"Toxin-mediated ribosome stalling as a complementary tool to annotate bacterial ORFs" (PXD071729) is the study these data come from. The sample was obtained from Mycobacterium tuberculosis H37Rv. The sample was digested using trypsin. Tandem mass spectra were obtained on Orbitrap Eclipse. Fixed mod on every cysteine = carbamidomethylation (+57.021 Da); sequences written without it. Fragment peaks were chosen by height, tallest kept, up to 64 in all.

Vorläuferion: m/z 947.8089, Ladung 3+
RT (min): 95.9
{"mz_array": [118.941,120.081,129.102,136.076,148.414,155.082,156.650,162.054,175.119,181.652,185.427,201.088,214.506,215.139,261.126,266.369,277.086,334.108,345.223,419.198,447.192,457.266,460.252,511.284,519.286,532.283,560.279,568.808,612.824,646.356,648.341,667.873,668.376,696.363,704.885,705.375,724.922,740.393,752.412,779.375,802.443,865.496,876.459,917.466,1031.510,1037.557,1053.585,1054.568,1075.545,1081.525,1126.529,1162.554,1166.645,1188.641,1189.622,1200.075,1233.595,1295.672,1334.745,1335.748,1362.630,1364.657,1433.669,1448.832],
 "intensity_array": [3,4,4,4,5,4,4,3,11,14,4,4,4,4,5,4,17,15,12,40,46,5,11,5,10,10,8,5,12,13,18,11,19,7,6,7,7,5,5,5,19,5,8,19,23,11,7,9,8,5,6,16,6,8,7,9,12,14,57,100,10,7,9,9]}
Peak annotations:
mz,ion
175.12,y1
345.22,y3
460.25,y4
511.28,b11-H2O++
612.82,b13++
646.36,y6
648.34,b14++
696.36,b15-NH3++
704.89,b15++
740.39,b16++
752.41,b8
802.44,y8
865.50,b9
917.47,y9
1031.51,y10
1162.55,y11
1233.60,y12
1295.67,b14
1362.63,y13
1433.67,y14
Sequence: GGLRPGVDLSSNAALAEAMNDGVSVDAVR
ID confidence: very strong
Not ruled out: none
Calculated monoisotopic mass: 2840.4087 Da; Share of listed intensity explained: 30%; Organism: Mycobacterium tuberculosis; Observed mass: 2840.405 Da